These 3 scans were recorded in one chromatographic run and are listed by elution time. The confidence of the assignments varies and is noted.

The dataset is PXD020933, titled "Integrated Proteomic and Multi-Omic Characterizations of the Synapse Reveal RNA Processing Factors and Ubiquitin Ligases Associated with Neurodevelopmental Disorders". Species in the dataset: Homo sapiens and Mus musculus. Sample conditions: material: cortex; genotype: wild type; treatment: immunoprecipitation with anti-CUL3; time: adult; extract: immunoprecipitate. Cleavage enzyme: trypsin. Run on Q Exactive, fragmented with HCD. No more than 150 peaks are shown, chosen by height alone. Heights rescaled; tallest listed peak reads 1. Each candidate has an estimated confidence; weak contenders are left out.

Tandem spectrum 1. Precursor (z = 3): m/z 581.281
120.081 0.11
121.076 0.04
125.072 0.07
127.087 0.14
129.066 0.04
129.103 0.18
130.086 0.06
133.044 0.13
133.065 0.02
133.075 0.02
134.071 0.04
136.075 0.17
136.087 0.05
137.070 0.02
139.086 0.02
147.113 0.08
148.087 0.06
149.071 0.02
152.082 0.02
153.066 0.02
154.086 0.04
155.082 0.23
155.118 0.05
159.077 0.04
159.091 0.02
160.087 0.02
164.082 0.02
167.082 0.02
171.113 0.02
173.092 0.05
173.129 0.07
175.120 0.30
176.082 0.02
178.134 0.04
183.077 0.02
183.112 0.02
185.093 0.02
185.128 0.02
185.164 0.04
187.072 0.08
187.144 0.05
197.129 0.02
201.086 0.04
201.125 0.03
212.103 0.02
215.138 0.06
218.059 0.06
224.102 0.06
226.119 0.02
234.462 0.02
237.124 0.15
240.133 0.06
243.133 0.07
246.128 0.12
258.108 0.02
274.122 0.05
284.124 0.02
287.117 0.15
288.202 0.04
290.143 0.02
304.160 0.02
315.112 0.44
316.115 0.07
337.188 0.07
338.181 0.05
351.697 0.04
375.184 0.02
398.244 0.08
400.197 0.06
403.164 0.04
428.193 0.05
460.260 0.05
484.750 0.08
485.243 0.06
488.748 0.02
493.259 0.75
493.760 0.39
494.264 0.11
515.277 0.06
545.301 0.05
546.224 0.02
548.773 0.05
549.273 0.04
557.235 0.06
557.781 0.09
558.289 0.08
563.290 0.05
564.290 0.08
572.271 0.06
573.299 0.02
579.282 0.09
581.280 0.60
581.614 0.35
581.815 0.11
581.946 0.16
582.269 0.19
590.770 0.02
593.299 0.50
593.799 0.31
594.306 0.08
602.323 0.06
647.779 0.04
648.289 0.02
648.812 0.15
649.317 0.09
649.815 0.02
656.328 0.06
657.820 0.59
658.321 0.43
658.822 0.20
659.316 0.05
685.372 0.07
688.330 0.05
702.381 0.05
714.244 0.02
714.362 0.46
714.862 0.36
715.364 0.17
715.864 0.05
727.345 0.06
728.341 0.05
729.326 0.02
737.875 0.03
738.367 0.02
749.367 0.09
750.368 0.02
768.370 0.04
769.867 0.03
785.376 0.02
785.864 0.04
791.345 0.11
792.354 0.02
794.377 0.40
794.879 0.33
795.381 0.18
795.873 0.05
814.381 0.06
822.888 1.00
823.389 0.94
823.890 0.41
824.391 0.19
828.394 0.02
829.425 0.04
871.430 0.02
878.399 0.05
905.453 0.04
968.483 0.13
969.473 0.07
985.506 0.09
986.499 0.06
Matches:
1. PGC(+57.02)LEAEPGELERER [confident, 99%]
PTMs: carbamidomethylation on C3 | Theoretical neutral mass: 1740.8101 Da | Bond coverage: 11 of 14 | Neutral mass: 1740.821 Da | Peptide ends: one end was not made by the enzyme
Marked peaks:
- 822.89: y14²⁺
- 823.39: y14²⁺ 13C
- 493.26: y8²⁺
- 581.28: precursor³⁺
- 657.82: y11²⁺
- 593.30: y10²⁺
- 714.36: y12²⁺
- 315.11: b3
- 658.32: y11²⁺ 13C
- 823.89: y14²⁺ 13C2
- 794.38: y13²⁺
- 493.76: y8²⁺ 13C
- 714.86: y12²⁺ 13C
- 581.61: precursor³⁺ 13C
- 794.88: y13²⁺ 13C
- 593.80: y10²⁺ 13C
- 175.12: y1
- 155.08: b2
- 658.82: y11²⁺ 13C2
- 824.39: y14²⁺ 13C3
- 795.38: y13²⁺ 13C2
- 715.36: y12²⁺ 13C2
- 581.95: precursor³⁺ 13C2
- 287.12: a3
- 648.81: y11-H2O²⁺
- 127.09: a2
- 133.04: C(cam) immonium
- 968.48: y8-NH3
- 246.13: C(+57.02)L-CO internal
- 494.26: y8²⁺ 13C2
- 985.51: y8
- 649.32: y11-H2O²⁺ 13C
- 557.78: y9²⁺
- 484.75: y8-NH3²⁺
- 594.31: y10²⁺ 13C2
- 187.07: GE internal
- 685.37: y5-NH3
- 316.12: b3 13C
- 243.13: LE internal
- 557.24: b5
- 814.38: y14-NH3²⁺
- 215.14: LE-CO internal
- 218.06: GC(+57.02) internal
- 548.77: y9-H2O²⁺
- 428.19: b4
- 274.12: C(+57.02)L internal
- 173.09: EA-CO internal
- 460.26: y3
- 715.86: y12²⁺ 13C3
- 159.08: GE-CO internal
- 549.27: y9-H2O²⁺ 13C
- 403.16: C(+57.02)LE internal
- 785.86: y13-NH3²⁺
- 201.09: EA internal
- 351.70: y5²⁺
- 871.43: y7-NH3
- 137.07: b2-H2O
- 284.12: EPG internal
- 649.82: y11-H2O²⁺ 13C2
- 304.16: y2
- 785.38: y13-H2O²⁺
- 183.08: EA-H2O internal

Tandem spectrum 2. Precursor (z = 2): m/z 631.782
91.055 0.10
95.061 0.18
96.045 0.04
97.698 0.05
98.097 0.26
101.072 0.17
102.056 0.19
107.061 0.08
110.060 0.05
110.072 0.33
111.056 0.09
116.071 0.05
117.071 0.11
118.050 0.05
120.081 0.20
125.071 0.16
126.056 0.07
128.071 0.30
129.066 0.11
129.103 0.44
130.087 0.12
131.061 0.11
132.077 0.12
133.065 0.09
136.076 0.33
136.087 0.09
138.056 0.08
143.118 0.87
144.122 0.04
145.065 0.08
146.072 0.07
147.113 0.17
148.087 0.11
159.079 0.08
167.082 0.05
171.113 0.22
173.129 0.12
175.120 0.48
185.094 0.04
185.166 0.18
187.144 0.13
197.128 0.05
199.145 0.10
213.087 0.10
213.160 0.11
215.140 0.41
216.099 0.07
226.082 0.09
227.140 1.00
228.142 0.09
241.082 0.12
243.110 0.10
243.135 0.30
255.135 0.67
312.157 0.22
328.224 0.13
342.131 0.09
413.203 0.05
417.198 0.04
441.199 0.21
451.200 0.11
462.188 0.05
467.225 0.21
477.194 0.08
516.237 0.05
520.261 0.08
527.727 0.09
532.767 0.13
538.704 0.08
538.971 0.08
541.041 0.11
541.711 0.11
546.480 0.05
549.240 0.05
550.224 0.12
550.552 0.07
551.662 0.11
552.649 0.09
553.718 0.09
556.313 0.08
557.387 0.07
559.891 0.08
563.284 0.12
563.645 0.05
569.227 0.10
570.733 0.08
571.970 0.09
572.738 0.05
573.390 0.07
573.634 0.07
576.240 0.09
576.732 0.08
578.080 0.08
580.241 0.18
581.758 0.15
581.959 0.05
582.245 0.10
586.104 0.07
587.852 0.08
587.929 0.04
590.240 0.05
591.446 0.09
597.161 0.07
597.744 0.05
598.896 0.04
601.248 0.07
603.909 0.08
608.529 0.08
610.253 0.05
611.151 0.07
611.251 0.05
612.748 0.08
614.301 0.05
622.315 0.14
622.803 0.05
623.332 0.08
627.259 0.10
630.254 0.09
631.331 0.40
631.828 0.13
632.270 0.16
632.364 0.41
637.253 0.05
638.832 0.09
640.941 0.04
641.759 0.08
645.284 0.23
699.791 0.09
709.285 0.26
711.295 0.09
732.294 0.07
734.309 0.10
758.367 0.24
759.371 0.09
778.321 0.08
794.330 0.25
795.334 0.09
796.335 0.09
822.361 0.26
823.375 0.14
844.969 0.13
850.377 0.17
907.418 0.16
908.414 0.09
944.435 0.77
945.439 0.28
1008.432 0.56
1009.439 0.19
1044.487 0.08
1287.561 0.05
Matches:
1. (+26.02)-VEGELEEM(+15.99)ER [likely, 80%]
2. something else [unlikely, 20%]
Neutral mass: 1261.549 Da
Marked peaks:
- 227.14: a2
- 944.44: y8-CH4SO
- 255.14: b2
- 1008.43: y8
- 175.12: y1
- 945.44: y8-CH4SO 13C
- 709.29: y5
- 822.36: y6
- 98.10: a1
- 758.37: y6-CH4SO
- 645.28: y5-CH4SO
- 312.16: b3
- 441.20: b4
- 102.06: E immonium
- 1009.44: y8 13C
- 580.24: y4
- 451.20: y3
- 228.14: a2 13C
- 759.37: y6-CH4SO 13C
- 413.20: a4

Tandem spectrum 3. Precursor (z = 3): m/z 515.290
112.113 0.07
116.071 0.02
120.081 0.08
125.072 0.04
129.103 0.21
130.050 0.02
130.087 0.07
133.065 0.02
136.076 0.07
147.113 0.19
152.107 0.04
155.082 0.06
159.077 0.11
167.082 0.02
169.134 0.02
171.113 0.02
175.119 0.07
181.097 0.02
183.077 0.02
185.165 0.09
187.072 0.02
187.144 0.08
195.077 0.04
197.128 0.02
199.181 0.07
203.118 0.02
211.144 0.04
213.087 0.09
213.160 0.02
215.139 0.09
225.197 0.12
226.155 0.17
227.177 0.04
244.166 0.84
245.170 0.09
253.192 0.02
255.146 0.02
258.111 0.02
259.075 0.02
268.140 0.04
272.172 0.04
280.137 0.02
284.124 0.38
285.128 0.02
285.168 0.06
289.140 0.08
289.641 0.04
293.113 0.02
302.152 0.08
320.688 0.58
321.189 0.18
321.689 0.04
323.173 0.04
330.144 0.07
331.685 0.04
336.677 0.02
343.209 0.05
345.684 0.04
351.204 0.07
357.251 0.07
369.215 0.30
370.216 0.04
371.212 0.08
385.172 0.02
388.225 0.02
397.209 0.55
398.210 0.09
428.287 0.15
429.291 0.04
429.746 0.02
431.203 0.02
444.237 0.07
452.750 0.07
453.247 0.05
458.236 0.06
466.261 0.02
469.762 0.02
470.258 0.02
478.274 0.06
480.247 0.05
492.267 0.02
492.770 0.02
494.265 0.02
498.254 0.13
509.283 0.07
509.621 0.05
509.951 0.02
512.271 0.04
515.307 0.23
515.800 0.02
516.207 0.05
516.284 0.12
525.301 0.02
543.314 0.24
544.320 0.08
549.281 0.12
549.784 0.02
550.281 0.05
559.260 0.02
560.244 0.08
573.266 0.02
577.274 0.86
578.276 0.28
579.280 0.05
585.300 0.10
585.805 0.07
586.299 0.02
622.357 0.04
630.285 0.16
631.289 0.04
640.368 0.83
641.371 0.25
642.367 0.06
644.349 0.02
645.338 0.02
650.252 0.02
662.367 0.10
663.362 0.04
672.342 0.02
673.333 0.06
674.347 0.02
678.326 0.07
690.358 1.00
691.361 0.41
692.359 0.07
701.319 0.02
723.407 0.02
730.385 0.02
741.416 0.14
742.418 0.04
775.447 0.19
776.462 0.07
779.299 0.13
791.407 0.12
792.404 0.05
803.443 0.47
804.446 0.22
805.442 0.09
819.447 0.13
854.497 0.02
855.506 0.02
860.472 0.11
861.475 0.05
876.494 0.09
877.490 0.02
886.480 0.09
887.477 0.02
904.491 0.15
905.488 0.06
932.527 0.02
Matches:
1. QRYEILTPN(+0.98)AIPK [confident, 99%]
PTMs: deamidation on N9 | Theoretical neutral mass: 1542.8406 Da | Bond coverage: 10 of 12 | Neutral mass: 1542.848 Da
Marked peaks:
- 690.36: b5
- 577.27: b4
- 244.17: y2
- 640.37: y6
- 320.69: y6²⁺
- 397.21: PN(+0.98)AI internal
- 803.44: b6
- 691.36: b5 13C
- 284.12: PN(+0.98)A internal
- 578.28: b4 13C
- 641.37: y6 13C
- 543.31: y5
- 804.45: b6 13C
- 129.10: y1-H2O
- 775.45: a6
- 147.11: y1
- 321.19: y6²⁺ 13C
- 226.16: y2-H2O
- 428.29: y4
- 904.49: b7
- 741.42: y7
- 549.28: a4
- 159.08: N(+0.98)A-CO internal
- 585.30: b10-H2O²⁺
- 662.37: a5
- 398.21: PN(+0.98)AI internal 13C
- 886.48: b7-H2O
- 245.17: y2 13C
- 215.14: LT internal
- 805.44: b6 13C2
- 213.09: PN(+0.98) internal
- 876.49: a7
- 560.24: b4-NH3
- 289.14: b4²⁺
- 187.14: LT-CO internal
- 371.21: y7²⁺
- 544.32: y5 13C
- 199.18: IL-CO internal
- 452.75: b7²⁺
- 692.36: b5 13C2
- 130.09: y1-NH3
- 136.08: Y immonium
- 585.81: b10-H2O²⁺ 13C
- 444.24: b7-NH3²⁺
- 509.28: precursor-H2O³⁺
- 357.25: y3
- 673.33: b5-NH3
- 905.49: b7 13C
- 285.17: b2
- 453.25: b7²⁺ 13C
- 509.62: precursor-H2O³⁺ 13C
- 579.28: b4 13C2
- 550.28: a4 13C
- 345.68: b5²⁺
- 742.42: y7 13C
- 268.14: b2-NH3
- 321.69: y6²⁺ 13C2
- 289.64: b4²⁺ 13C
- 211.14: IP internal
- 227.18: IL internal
- 429.29: y4 13C
- 492.27: b8-H2O²⁺
- 559.26: b4-H2O
- 285.13: PN(+0.98)A internal 13C
- 492.77: b8-H2O²⁺ 13C
- 887.48: b7-H2O 13C
- 723.41: y7-H2O
- 336.68: b5-H2O²⁺
- 431.20: b3-NH3
- 187.07: N(+0.98)A internal
- 280.14: b4-H2O²⁺
- 672.34: b5-H2O
- 197.13: LT-H2O internal
- 385.17: TPN(+0.98)A internal
- 293.11: YE internal
- 877.49: a7 13C
- 854.50: y8
- 494.27: PN(+0.98)AIP internal
- 855.51: y8 13C
- 509.95: precursor-H2O³⁺ 13C2